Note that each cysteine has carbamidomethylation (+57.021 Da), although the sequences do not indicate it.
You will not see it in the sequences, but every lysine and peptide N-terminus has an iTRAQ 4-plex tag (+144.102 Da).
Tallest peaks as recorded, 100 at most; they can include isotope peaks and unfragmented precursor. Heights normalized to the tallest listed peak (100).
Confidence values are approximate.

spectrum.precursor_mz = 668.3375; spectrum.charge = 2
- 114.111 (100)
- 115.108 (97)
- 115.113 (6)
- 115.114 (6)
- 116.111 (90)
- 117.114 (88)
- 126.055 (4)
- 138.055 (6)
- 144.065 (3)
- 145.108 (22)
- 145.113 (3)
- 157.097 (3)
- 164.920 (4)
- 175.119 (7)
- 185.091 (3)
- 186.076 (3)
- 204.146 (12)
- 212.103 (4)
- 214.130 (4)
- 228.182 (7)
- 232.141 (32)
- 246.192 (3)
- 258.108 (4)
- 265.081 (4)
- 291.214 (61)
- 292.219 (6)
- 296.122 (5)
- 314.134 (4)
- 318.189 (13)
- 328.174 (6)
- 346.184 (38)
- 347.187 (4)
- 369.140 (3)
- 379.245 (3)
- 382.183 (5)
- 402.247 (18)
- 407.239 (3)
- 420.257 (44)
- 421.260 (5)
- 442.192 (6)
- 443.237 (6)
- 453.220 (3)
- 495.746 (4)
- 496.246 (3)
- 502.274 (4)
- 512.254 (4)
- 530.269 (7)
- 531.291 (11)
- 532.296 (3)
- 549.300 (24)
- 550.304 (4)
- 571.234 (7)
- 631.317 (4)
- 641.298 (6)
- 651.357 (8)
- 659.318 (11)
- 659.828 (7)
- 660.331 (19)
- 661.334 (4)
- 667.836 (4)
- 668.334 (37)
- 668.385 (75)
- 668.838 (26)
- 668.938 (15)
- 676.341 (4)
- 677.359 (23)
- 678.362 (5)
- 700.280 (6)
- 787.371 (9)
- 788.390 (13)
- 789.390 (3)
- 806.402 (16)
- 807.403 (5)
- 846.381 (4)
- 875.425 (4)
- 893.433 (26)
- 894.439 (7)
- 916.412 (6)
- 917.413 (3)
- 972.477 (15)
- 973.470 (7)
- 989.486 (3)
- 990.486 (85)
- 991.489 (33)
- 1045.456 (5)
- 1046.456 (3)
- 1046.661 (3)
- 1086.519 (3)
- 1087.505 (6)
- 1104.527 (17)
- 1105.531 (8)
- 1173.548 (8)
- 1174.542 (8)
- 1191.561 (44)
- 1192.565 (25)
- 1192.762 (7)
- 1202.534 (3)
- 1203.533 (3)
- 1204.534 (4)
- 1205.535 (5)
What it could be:
1. SNPSEQEEK 99%
Modifications: only the fixed ones; Molecular formula: C49[13C]6H90N14[15N]2O22; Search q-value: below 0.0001; From protein: DnaJ homolog subfamily C member 3 (Dnajc3, Q91YW3); Location: 134-142; Neutral mass: 1334.660 Da
Fragment annotation: reporter (114.111), reporter (115.108), reporter (115.113), reporter (115.114), reporter (116.111), reporter (117.114), whole tag (145.108), int(PS-CO) (157.097), int(PS) (185.091), a1 (204.146), int(NP) (212.103), b1 (232.141), int(EQ) (258.108), y1 (291.214), y1 isotope (292.219), int(PSE-H2O) (296.122), int(PSE) (314.134), a2 (318.189), b2-H2O (328.174), b2 (346.184), b2 isotope (347.187), y2-H2O (402.247), y2 (420.257), y2 isotope (421.260), int(PSEQ) (442.192), b3 (443.237), y7++ (495.746), y7++ isotope (496.246), a4 (502.274), b4-H2O (512.254), b4 (530.269), y3-H2O (531.291), y3-H2O isotope (532.296), y3 (549.300), y3 isotope (550.304), int(PSEQE) (571.234), a5 (631.317), b5-H2O (641.298), b5 (659.318), prec-NH3++ (659.828), y4-NH3 (660.331), y4-NH3 isotope (661.334), prec++ (668.334), prec++ isotope (668.838), y4 (677.359), y4 isotope (678.362), int(PSEQEE) (700.280), b6 (787.371), y5-H2O (788.390), y5-H2O isotope (789.390), y5 (806.402), y5 isotope (807.403), y6-H2O (875.425), y6 (893.433), y6 isotope (894.439), b7 (916.412), b7 isotope (917.413), y7-H2O (972.477), y7 (990.486), y7 isotope (991.489), b8 (1045.456), b8 isotope (1046.456), y8-H2O (1086.519), y8-NH3 (1087.505), y8 (1104.527), y8 isotope (1105.531)

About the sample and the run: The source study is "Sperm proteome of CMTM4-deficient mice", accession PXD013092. The biological source of the sample is Mus musculus. Sample details: material: sperm; itraq mix: Cmtm4 knockout and wild type. The digest was prepared with trypsin. Note that the instrument was Q Exactive.